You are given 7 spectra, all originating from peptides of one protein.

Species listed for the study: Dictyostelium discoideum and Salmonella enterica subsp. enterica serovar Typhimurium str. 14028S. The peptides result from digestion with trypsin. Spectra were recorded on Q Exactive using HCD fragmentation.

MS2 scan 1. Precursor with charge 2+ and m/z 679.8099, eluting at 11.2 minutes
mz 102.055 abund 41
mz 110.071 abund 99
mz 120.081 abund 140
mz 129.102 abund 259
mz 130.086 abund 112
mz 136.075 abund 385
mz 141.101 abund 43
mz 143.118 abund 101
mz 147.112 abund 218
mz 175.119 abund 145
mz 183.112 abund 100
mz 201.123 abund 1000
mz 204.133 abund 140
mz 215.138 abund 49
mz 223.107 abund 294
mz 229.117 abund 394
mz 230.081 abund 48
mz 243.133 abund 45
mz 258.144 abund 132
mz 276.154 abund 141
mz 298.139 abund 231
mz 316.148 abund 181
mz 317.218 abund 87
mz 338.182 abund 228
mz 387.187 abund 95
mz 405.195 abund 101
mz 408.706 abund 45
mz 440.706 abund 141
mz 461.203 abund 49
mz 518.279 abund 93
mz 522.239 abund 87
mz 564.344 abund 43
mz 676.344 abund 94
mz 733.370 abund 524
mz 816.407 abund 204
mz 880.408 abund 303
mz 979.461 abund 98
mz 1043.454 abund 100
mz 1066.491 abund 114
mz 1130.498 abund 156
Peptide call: DLSYM(ox)GGTIEEK (prob. 0.99)
Assignments:
147.112 y1
276.154 y2
405.195 y3
518.279 y4
676.344 y6
733.370 y7
880.408 y8
440.706 y8++
1043.454 y9
522.239 y9++
1130.498 y10
229.117 b2
316.148 b3
129.102 y1-H2O
130.086 y1-NH3
258.144 y2-H2O
387.187 y3-H2O
816.407 y8-CH4SO
408.706 y8-CH4SO++
298.139 b3-H2O
461.203 b4-H2O
201.123 a2
215.138 internal-TI
243.133 internal-IE
102.055 immonium E
136.075 immonium Y

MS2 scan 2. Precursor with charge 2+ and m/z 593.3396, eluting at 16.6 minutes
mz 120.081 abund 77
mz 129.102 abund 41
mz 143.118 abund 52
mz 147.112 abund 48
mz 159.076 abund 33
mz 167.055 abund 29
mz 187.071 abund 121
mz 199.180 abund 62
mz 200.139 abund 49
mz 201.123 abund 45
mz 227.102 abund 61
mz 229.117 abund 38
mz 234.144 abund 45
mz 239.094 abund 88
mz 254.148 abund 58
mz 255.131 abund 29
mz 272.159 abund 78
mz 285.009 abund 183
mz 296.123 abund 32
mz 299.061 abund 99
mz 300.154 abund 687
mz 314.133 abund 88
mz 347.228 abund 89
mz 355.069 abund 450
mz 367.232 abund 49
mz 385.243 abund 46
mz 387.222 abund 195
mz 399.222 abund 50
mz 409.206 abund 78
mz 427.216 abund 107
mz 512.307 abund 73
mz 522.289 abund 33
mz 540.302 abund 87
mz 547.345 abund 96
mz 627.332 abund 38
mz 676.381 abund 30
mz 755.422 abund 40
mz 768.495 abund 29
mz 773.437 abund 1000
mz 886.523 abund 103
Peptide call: ADLLPESILSK (prob. 0.99)
Assignments:
147.112 y1
234.144 y2
347.228 y3
547.345 y5
676.381 y6
773.437 y7
387.222 y7++
886.523 y8
187.071 b2
300.154 b3
129.102 y1-H2O
755.422 y7-H2O
159.076 a2
272.159 a3
201.123 internal-SI
227.102 internal-PE
229.117 internal-DL
296.123 internal-PES-H2O
314.133 internal-PES
427.216 internal-LPES
540.302 internal-PESIL
627.332 internal-PESILS

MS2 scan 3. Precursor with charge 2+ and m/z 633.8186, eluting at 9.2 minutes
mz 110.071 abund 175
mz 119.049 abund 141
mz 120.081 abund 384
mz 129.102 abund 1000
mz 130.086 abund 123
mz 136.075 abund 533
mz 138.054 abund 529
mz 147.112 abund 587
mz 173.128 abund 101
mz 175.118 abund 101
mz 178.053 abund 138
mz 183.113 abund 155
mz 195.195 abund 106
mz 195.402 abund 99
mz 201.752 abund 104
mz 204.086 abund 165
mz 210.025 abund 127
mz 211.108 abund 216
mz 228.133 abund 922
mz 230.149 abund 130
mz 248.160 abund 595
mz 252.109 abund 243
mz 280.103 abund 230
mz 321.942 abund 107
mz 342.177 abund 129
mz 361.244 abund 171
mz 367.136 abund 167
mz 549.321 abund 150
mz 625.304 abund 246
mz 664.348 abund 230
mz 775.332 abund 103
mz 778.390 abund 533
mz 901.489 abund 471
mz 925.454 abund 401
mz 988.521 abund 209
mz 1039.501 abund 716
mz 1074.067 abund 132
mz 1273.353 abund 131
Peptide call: INNFNDSTITK (prob. 0.99)
Assignments:
147.112 y1
248.160 y2
361.244 y3
549.321 y5
664.348 y6
778.390 y7
925.454 y8
1039.501 y9
228.133 b2
342.177 b3
129.102 y1-H2O
130.086 y1-NH3
230.149 y2-H2O
211.108 b2-NH3
625.304 prec-NH3++
120.081 immonium F

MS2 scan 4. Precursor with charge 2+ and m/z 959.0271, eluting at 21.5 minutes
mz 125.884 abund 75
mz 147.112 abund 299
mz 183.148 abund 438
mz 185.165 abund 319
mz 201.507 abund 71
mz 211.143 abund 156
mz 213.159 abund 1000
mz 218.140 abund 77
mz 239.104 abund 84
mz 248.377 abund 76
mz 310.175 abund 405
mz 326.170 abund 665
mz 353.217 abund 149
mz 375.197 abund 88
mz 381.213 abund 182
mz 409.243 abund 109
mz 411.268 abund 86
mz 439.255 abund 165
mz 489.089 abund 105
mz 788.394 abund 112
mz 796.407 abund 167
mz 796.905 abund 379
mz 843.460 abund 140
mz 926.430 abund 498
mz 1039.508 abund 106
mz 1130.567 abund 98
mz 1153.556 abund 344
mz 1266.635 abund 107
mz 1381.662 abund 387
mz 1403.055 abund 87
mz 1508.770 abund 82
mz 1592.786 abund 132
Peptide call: LVLPLDINLGNC(cam)SVVYK (prob. 0.99)
Assignments:
147.112 y1
310.175 y2
409.243 y3
926.430 y8
1039.508 y9
1153.556 y10
1266.635 y11
1381.662 y12
796.407 y14++
213.159 b2
185.165 a2
183.148 internal-LP-CO
211.143 internal-LP
326.170 internal-PLD
439.255 internal-LPLD

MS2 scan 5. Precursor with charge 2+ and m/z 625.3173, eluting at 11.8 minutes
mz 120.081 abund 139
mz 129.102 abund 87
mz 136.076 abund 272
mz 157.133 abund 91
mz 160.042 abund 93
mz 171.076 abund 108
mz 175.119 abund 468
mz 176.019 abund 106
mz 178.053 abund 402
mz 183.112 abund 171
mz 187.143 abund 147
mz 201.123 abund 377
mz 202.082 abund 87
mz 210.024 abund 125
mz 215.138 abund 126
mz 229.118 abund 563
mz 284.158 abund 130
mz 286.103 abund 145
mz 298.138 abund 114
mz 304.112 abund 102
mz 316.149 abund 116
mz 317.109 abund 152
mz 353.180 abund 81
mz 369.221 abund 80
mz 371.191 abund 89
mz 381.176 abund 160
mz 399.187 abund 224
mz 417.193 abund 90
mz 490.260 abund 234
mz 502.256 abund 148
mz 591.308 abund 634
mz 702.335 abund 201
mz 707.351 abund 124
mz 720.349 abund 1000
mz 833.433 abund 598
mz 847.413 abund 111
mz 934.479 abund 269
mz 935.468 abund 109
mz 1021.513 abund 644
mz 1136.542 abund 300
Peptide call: LDSTLETSLDR (prob. 0.99)
Assignments:
175.119 y1
490.260 y4
591.308 y5
720.349 y6
833.433 y7
934.479 y8
1021.513 y9
1136.542 y10
229.118 b2
316.149 b3
417.193 b4
702.335 y6-H2O
502.256 y9-H2O++
298.138 b3-H2O
399.187 b4-H2O
201.123 a2
187.143 internal-TL-CO
215.138 internal-TL
286.103 internal-DST-H2O
304.112 internal-DST

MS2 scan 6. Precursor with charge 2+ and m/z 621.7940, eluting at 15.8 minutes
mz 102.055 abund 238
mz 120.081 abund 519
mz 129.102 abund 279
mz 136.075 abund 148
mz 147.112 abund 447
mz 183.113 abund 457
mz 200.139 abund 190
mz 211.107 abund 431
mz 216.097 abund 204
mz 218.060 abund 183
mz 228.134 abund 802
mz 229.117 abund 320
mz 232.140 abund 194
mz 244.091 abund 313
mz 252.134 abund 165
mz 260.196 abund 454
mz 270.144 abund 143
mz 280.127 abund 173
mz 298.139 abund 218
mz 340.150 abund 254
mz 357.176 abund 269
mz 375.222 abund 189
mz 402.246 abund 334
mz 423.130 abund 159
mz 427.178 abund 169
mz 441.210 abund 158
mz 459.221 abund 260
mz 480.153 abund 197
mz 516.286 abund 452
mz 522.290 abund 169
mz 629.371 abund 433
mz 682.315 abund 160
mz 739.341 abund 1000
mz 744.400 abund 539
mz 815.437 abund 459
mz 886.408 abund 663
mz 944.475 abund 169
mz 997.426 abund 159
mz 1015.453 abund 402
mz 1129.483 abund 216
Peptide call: LNEFGC(cam)FDLK (prob. 0.99)
Assignments:
147.112 y1
260.196 y2
375.222 y3
522.290 y4
682.315 y5
739.341 y6
886.408 y7
1015.453 y8
1129.483 y9
228.134 b2
357.176 b3
129.102 y1-H2O
211.107 b2-NH3
340.150 b3-NH3
200.139 a2
216.097 internal-NE-CO
218.060 internal-GC(cam)
229.117 internal-DL
244.091 internal-NE
423.130 internal-C(cam)FD
480.153 internal-GC(cam)FD
102.055 immonium E
120.081 immonium F

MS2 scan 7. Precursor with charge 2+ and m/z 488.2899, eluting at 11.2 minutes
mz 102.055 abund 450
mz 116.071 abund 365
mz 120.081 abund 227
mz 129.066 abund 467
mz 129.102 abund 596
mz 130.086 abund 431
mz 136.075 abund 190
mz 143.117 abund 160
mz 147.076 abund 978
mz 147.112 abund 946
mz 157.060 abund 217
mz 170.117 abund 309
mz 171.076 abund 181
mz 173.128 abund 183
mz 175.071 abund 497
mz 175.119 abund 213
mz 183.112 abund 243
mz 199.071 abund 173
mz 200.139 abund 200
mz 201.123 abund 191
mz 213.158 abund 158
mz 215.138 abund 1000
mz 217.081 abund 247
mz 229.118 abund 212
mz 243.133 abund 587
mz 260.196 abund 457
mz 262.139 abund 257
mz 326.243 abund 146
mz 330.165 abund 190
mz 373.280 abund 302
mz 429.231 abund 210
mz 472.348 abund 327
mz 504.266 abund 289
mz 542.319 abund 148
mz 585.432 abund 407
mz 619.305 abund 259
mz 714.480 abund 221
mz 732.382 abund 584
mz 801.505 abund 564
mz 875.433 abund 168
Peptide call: SSSEIVLIK (prob. 0.99)
Assignments:
147.112 y1
260.196 y2
373.280 y3
472.348 y4
585.432 y5
714.480 y6
801.505 y7
175.071 b2
129.102 y1-H2O
130.086 y1-NH3
157.060 b2-H2O
147.076 a2
326.243 internal-IVL
330.165 internal-SEI
429.231 internal-SEIV
102.055 immonium E

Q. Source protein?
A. Ubiquitin domain-containing protein (DDB_G0269462, Q55DZ2, Dictyostelium discoideum).